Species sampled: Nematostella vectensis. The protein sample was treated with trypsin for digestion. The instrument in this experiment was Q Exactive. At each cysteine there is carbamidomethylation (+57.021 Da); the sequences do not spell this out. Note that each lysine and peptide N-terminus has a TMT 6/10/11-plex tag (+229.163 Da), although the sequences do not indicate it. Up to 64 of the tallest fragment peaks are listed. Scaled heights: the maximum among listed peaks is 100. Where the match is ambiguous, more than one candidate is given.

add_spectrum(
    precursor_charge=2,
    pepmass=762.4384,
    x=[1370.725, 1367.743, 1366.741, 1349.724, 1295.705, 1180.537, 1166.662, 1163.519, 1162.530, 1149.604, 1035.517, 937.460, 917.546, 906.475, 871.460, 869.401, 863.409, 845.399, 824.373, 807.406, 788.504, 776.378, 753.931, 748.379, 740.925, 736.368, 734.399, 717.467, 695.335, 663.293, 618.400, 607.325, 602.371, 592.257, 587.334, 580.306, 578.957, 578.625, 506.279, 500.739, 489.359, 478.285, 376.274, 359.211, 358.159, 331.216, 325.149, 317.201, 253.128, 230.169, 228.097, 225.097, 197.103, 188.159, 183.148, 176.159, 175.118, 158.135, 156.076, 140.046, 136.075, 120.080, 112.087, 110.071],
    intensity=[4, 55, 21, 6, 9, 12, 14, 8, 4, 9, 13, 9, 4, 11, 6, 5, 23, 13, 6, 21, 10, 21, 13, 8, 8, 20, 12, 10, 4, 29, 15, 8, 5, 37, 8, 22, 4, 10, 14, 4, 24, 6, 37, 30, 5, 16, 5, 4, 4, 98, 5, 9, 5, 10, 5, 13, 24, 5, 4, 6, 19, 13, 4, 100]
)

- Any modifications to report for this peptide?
  No.

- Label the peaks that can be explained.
    376.274 y1 +K
  489.359 y2 +L
  618.400 y3 +E
  717.467 y4 +V
  788.504 y5 +A
  917.546 y6 +E
  359.211 b1 +E
  506.279 b2 +F
  607.325 b3 +T
  736.368 b4 +E
  807.406 b5 +A
  906.475 b6 +V
  1035.517 b7 +E
  331.216 a1
  478.285 a2
  120.080 immonium F
  230.169 cleaved tag

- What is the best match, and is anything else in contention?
  1) EFTEAVELK (confidence 99%)

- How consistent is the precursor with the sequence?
  Using the theoretical m/z of 762.4397, one obtains an error of -1.7 ppm.

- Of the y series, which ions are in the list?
  y1, y2, y3, y4, y5 and y6.

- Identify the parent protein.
  Prohibitin (NEMVEDRAFT_v1g177481, A7RG85), residues 178 to 186.